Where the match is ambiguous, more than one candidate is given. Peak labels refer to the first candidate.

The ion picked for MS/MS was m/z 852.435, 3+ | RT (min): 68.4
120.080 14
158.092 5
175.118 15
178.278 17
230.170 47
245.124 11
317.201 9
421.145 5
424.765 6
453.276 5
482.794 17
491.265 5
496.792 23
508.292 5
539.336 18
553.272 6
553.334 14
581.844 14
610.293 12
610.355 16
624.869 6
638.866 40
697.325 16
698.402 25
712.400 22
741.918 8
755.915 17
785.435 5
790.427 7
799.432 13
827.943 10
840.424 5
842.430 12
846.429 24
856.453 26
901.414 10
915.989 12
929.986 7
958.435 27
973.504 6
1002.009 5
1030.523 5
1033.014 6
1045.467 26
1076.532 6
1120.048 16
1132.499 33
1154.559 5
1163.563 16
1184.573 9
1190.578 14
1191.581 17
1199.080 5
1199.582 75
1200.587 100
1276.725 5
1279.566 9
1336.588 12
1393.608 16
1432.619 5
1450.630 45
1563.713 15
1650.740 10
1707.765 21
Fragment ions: 175.12 is y1 | 553.27 is y5 | 610.29 is y6 | 697.33 is y7 | 901.41 is y9 | 958.44 is y10 | 1045.47 is y11 | 1132.50 is y12 | 1279.57 is y13 | 1336.59 is y14 | 1393.61 is y15 | 1450.63 is y16 | 1563.71 is y17 | 1650.74 is y18 | 1707.77 is y19 | 1033.01 is y20++ | 1076.53 is y21++ | 1120.05 is y22++ | 317.20 is b1 | 491.27 is b3 | 424.77 is b4++ | 453.28 is b5++ | 496.79 is b6++ | 553.33 is b7++ | 581.84 is b8++ | 610.36 is b9++ | 1276.73 is b10 | 638.87 is b10++ | 712.40 is b11++ | 755.92 is b12++ | 799.43 is b13++ | 827.94 is b14++ | 856.45 is b15++ | 929.99 is b16++ | 973.50 is b17++ | 1002.01 is b18++ | 1030.52 is b19++ | 158.09 is y1-NH3 | 245.12 is y2-NH3 | 1432.62 is y16-H2O | 790.43 is b13-H2O++ | 846.43 is precursor-H2O+++ | 120.08 is F immonium | 230.17 is cleaved tag
Top candidate: [TMT6plex]-SSSK[TMT6plex]GSIGGGFSSGGFSGGSFSR
Confidence: 50%
Lower-ranked matches: [TMT6plex]-SSSK[TMT6plex]GSLGGGFSSGGFSGGSFSR (50%)
Mass alone cannot separate the I and L versions.

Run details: Organisms in this study: Canis lupus familiaris and Angiostrongylus vasorum. Conditions of this sample: material: serum; health: healthy; tmt channels: Angiostrongylus vasorum ESP-treated and PBS control, 5 dogs each; extract: post-polymer N-terminal peptides (TAILS). Digestion enzyme: trypsin. Fragmentation: HCD; instrument: Orbitrap Fusion Lumos.